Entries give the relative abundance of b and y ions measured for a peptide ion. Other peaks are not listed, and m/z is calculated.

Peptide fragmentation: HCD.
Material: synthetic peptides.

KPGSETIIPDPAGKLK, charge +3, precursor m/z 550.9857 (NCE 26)
147.113 2 y(1)
226.155 1 b(2)
260.197 1 y(2)
300.653 1 b(6)^2
307.205 30 y(6)^2
357.195 5 b(7)^2
364.719 1 y(7)^2
388.292 1 y(3)
413.245 100 y(8)^2
445.313 3 y(4)
462.263 1 b(9)^2
469.787 9 y(9)^2
499.251 1 b(5)
516.350 3 y(5)
519.777 1 b(10)^2
568.303 1 b(11)^2
600.299 12 b(6)
613.403 45 y(6)
696.380 2 b(14)^2
713.383 74 b(7)
728.430 7 y(7)
752.922 1 b(15)^2
761.927 3 y(15)^2
825.483 62 y(8)
826.467 62 b(8)
938.567 1 y(9)
1038.547 5 b(10)

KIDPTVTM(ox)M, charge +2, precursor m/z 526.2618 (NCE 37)
150.058 68 y(1)
242.186 11 b(2)
278.160 5 b(5)^2
297.094 88 y(2)
327.695 1 b(6)^2
357.213 95 b(3)
378.219 5 b(7)^2
398.141 46 y(3)
451.736 1 b(8)^2
454.266 7 b(4)
555.314 100 b(5)
654.382 55 b(6)
695.310 7 y(6)
755.430 27 b(7)
902.465 7 b(8)

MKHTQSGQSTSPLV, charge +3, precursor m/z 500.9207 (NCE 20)
118.086 25 y(1)
231.170 2 y(2)
260.143 1 b(2)
328.223 7 y(3)
415.255 1 y(4)
449.714 1 b(8)^2
493.230 1 b(9)^2
498.249 1 b(4)
543.753 2 b(10)^2
587.269 50 b(11)^2
621.310 1 y(12)^2
626.308 1 b(5)
635.796 16 b(12)^2
692.338 100 b(13)^2
713.340 1 b(6)
898.420 1 b(8)
985.452 1 b(9)
1086.500 1 b(10)
1173.532 1 b(11)